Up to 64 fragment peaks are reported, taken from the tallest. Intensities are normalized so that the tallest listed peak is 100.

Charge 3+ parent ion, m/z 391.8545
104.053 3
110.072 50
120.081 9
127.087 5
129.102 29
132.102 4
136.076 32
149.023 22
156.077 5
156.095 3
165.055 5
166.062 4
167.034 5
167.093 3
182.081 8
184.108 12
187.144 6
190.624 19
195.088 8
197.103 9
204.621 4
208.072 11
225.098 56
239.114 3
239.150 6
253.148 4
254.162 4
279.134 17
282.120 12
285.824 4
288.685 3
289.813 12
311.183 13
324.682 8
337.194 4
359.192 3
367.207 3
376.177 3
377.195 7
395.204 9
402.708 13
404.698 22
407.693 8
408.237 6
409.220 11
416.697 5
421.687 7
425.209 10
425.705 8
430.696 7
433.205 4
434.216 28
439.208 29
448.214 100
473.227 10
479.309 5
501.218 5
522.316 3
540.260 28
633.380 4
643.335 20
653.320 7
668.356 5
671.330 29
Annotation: 182.081 -> y1; 279.134 -> y2; 225.098 -> b2; 282.120 -> b3; 395.204 -> b4; 324.682 -> b6(2+); 404.698 -> b7(2+); 448.214 -> b8(2+); 377.195 -> b4-H2O; 439.208 -> b8-H2O(2+); 197.103 -> a2; 367.207 -> a4; 167.093 -> int(HG-CO); 195.088 -> int(HG); 254.162 -> int(PR); 110.072 -> Imm-H; 136.076 -> Imm-Y
Rank 1: SHGLPRC(cam)SPY
Probability correct: 99%
Competing matches: n/a
Mods: carbamidomethylation on C7 | Chemical formula: C50H76N16O15S | Calculated monoisotopic mass: 1172.5397 Da | Precursor error: +1.7 ppm | Explained intensity: 47% | Bond coverage: 7 of 9 | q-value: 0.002 | From protein: Double-stranded RNA-specific adenosine deaminase (ADAR, P55265) | Precursor neutral mass: 1172.542 Da

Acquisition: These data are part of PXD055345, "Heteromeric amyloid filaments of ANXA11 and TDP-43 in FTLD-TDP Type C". The sample was taken from Homo sapiens. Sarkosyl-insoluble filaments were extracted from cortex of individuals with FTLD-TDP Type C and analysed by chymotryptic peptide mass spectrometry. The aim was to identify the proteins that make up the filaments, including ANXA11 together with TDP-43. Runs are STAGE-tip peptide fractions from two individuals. Sample details: material: prefrontal cortex, sarkosyl-insoluble filament extract; clinical group: FTLD-TDP type C; extract: sarkosyl-insoluble, chymotrypsin digest; fraction: 3. The sample was digested using chymotrypsin. MS2 spectra: HCD, acquired on Q Exactive Plus.